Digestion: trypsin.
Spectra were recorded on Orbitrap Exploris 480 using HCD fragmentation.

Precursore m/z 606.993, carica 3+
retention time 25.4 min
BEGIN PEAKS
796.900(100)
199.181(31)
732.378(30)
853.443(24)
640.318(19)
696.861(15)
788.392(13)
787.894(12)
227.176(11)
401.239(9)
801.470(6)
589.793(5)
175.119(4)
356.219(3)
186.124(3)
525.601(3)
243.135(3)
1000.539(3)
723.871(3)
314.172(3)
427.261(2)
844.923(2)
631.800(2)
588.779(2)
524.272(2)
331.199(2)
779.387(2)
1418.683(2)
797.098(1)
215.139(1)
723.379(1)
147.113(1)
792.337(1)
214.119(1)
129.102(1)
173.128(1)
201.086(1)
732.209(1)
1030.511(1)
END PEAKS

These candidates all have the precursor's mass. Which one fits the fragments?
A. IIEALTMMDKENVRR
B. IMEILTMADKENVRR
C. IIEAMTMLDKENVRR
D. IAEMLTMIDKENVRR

A: IIEALTMMDKENVRR.

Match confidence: firm, 99%
Assignments: 175.119 is y(1); 186.124 is int NV-CO; 199.181 is a(2); 201.086 is int EA; 214.119 is int NV; 215.139 is int LT; 227.176 is b(2); 243.135 is int IE; 314.172 is int IEA; 356.219 is b(3); 401.239 is y(6)++; 524.272 is y(8)++; 589.793 is y(9)++; 631.800 is y(10)-NH3++; 640.318 is y(10)++; 696.861 is y(11)++; 723.379 is y(12)-H2O++; 723.871 is y(12)-NH3++; 732.378 is y(12)++; 787.894 is y(13)-H2O++; 788.392 is y(13)-NH3++; 796.900 is y(13)++; 801.470 is y(6); 844.923 is y(14)-NH3++; 853.443 is y(14)++; 1030.511 is y(8)-NH3